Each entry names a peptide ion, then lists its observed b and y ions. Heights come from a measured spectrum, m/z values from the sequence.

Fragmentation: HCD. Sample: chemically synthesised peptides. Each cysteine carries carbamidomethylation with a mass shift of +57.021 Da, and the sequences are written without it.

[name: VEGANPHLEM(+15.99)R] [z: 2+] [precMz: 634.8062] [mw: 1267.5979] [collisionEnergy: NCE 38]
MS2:
    175.119;263 "y1+"
    229.118;815 "b2+"
    286.140;999 "b3+"
    322.154;342 "y2+"
    351.174;447 "y5++"
    357.177;184 "b4+"
    399.700;657 "y6++"
    451.197;237 "y3+"
    456.721;79 "y7++"
    471.220;105 "b5+"
    520.751;158 "y9++"
    564.281;500 "y4+"
    568.273;53 "b6+"
    585.272;105 "y10++"
    701.340;289 "y5+"
    705.331;79 "b7+"
    798.393;920 "y6+"
    818.416;53 "b8+"
    912.436;158 "y7+"
    947.458;53 "b9+"
    1040.494;184 "y9+"
    1169.537;26 "y10+"
$$$$

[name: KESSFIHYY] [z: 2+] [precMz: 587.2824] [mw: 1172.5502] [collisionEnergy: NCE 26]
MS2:
    182.081;40 "y1+"
    258.145;60 "b2+"
    345.145;559 "y2+"
    415.214;999 "b7++"
    432.209;10 "b4+"
    482.203;360 "y3+"
    496.745;669 "b8++"
    579.277;340 "b5+"
    595.287;70 "y4+"
    692.361;350 "b6+"
    742.356;30 "y5+"
    829.420;709 "b7+"
    916.420;410 "y7+"
    992.484;30 "b8+"
    1045.463;380 "y8+"
$$$$

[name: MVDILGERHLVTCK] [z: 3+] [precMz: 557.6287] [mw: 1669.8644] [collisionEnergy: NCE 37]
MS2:
    147.113;470 "y1+"
    231.116;420 "b2+"
    307.143;919 "y2+"
    346.143;569 "b3+"
    408.191;999 "y3+"
    457.255;80 "y7++"
    459.227;50 "b4+"
    507.260;270 "y4+"
    521.777;30 "y8++"
    550.287;320 "y9++"
    606.830;480 "y10++"
    620.344;90 "y5+"
    632.348;20 "b11++"
    663.372;290 "y11++"
    720.885;699 "y12++"
    757.403;90 "y6+"
    770.419;250 "y13++"
    913.504;70 "y7+"
    914.476;40 "b8+"
    1042.546;40 "y8+"
    1051.535;20 "b9+"
    1099.568;310 "y9+"
    1212.652;170 "y10+"
    1325.736;20 "y11+"
$$$$

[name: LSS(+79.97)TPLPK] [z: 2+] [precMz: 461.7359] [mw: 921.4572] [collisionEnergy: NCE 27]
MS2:
    147.113;190 "y1+"
    201.123;539 "b2+"
    227.655;60 "y4++"
    244.166;999 "y2+"
    357.250;70 "y3+"
    368.122;40 "b3+"
    405.194;90 "y7++"
    454.302;539 "y4+"
    555.350;240 "y5+"
    566.222;20 "b5+"
    679.306;40 "b6+"
    722.348;500 "y6+"
    809.380;480 "y7+"
$$$$

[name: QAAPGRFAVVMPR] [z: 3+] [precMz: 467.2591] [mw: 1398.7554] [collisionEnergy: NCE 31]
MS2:
    175.119;116 "y1+"
    200.103;63 "b2+"
    271.140;42 "b3+"
    272.172;147 "y2+"
    403.212;179 "y3+"
    502.281;326 "y4+"
    516.792;179 "y9++"
    565.319;999 "y10++"
    600.837;662 "y11++"
    601.349;652 "y5+"
    636.356;200 "y12++"
    672.386;63 "y6+"
    819.455;63 "y7+"
$$$$

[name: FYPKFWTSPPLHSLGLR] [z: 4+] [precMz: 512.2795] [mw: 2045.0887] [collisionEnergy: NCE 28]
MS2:
    175.119;30 "y1+"
    311.139;130 "b2+"
    330.535;20 "y9+++"
    341.703;130 "y6++"
    345.224;50 "y3+"
    446.772;90 "y8++"
    458.309;50 "y4+"
    495.298;689 "y9++"
    538.814;200 "y10++"
    545.341;190 "y5+"
    546.975;130 "y14+++"
    579.326;999 "y15+++"
    589.338;130 "y11++"
    633.681;120 "y16+++"
    682.399;310 "y6+"
    755.912;290 "y13++"
    795.484;30 "y7+"
    819.959;40 "y14++"
    892.536;120 "y8+"
    989.589;110 "y9+"
    1076.621;50 "y10+"
    1177.669;50 "y11+"
$$$$

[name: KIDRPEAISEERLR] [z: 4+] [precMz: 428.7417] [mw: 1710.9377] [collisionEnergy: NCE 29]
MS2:
    175.119;20 "y1+"
    222.656;20 "y3++"
    287.177;220 "y4++"
    395.214;20 "y6++"
    451.756;20 "y7++"
    452.585;110 "y11+++"
    487.275;40 "y8++"
    490.927;380 "y12+++"
    528.622;999 "y13+++"
    570.306;10 "b10++"
    600.323;50 "y10++"
$$$$

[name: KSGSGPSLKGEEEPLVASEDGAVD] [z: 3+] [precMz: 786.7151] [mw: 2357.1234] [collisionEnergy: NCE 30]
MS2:
    134.045;50 "y1+"
    216.134;30 "b2+"
    233.113;659 "y2+"
    304.150;10 "y3+"
    360.188;30 "b4+"
    361.172;10 "y4+"
    417.209;40 "b5+"
    476.199;20 "y5+"
    514.772;10 "b11++"
    579.293;80 "b12++"
    601.294;40 "b7+"
    643.815;240 "b13++"
    692.341;80 "b14++"
    714.378;180 "b8+"
    748.883;649 "b15++"
    763.310;30 "y8+"
    798.417;999 "b16++"
    833.936;619 "b17++"
    842.473;60 "b9+"
    877.452;170 "b18++"
    941.973;60 "b19++"
    999.487;80 "b20++"
    999.979;100 "y20++"
    1027.997;350 "b21++"
    1063.516;390 "b22++"
    1157.580;30 "b12+"
    1286.622;80 "b13+"
    1496.759;20 "b15+"
    1595.828;20 "b16+"
$$$$

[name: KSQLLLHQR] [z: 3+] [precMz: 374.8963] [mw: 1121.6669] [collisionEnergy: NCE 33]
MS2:
    175.119;829 "y1+"
    216.134;40 "b2+"
    220.622;300 "y3++"
    277.164;90 "y4++"
    303.178;360 "y2+"
    333.706;50 "y5++"
    344.193;70 "b3+"
    390.248;50 "y6++"
    440.236;999 "y3+"
    457.277;100 "b4+"
    497.793;50 "y8++"
    553.320;739 "y4+"
    570.361;40 "b5+"
    666.405;559 "y5+"
    779.489;400 "y6+"
$$$$

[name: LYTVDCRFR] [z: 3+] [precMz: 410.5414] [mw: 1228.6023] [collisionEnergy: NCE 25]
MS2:
    175.119;20 "y1+"
    277.155;50 "b2+"
    319.663;280 "y4++"
    377.177;20 "y5++"
    426.711;60 "y6++"
    477.235;999 "y7++"
    558.766;579 "y8++"
$$$$